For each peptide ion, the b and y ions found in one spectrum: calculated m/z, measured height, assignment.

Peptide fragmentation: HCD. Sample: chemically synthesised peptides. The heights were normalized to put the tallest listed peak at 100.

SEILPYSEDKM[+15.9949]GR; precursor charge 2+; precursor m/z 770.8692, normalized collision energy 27
1211.57[6] y10
1098.49[100] y9
1034.47[17] b9
1001.44[4] y8
838.37[8] y7
662.83[8] y11^2
606.29[30] y10^2
549.75[70] y9^2
507.27[7] y4
443.25[15] b4
330.17[70] b3
217.08[25] b2

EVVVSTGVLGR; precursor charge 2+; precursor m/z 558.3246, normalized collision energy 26
986.60[1] y10
887.53[44] y9
788.46[63] y8
771.42[1] b8
689.39[100] y7
615.33[1] b6
602.36[23] y6
514.29[2] b5
501.31[21] y5
493.80[1] y10^2
444.27[6] y9^2
427.26[7] b4
394.73[2] y8^2
345.22[7] y3
328.19[29] b3
301.68[1] y6^2
232.14[6] y2
229.12[35] b2
175.12[1] y1

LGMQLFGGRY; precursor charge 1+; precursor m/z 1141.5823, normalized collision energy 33
960.51[19] b9
712.38[12] y6
690.36[18] b6
599.29[22] y5
543.30[65] b5
452.23[18] y4
430.21[100] b4
338.18[11] y2
302.15[12] b3

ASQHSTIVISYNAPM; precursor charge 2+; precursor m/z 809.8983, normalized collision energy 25
1372.69[34] b13
1301.65[6] b12
1024.54[5] b10
937.51[21] b9
824.43[17] b8
725.36[10] b7
686.85[21] b13^2
682.29[2] y6
651.33[5] b12^2
612.27[3] b6
512.77[2] b10^2
432.19[2] y4
318.15[9] y3
247.11[100] y2
150.06[3] y1